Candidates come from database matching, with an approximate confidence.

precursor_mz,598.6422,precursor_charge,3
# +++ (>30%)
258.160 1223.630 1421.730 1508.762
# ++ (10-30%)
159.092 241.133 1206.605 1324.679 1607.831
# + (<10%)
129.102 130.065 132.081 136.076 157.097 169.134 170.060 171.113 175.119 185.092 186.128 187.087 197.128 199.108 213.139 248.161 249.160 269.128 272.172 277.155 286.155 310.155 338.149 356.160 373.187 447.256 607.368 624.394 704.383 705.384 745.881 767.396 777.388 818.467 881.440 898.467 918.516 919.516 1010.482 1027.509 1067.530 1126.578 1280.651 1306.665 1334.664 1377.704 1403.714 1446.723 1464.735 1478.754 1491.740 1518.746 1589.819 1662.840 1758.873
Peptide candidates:
1) WVSPTPVENC(+57.02)PVRPR [99%]
Modified residues: carbamidomethylation on C10
Formula: C79H124N24O22S
Precursor mass error: +0.3 ppm
Share of listed intensity explained: 73%
Backbone bonds with an ion: 11 of 14
Precursor neutral mass: 1792.905 Da
Annotation:
175.119: y1
272.172: y2
624.394: y5
898.467: y7
1027.509: y8
1126.578: y9
1223.630: y10
1324.679: y11
1421.730: y12
1508.762: y13
1607.831: y14
286.155: b2
373.187: b3
607.368: y5-NH3
881.440: y7-NH3
1206.605: y10-NH3
1306.665: y11-H2O
1403.714: y12-H2O
1491.740: y13-NH3
745.881: y13-H2O(2+)
1589.819: y14-H2O
258.160: a2
157.097: int. SP-CO
169.134: int. PV-CO
171.113: int. PT-CO
185.092: int. SP
197.128: int. PV
199.108: int. PT
159.092: W immonium

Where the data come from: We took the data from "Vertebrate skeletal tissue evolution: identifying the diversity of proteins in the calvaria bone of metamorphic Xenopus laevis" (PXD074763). The sample under study is from Xenopus laevis. The sample: material: calvaria bone (frontoparietal); time: stage NF60 (metamorphic tadpole). Proteins were cut into peptides with trypsin. What were the spectra measured on? Q Exactive HF-X. The peak lists were processed by MaxQuant, which moves fragments of known charge to their 1+ m/z.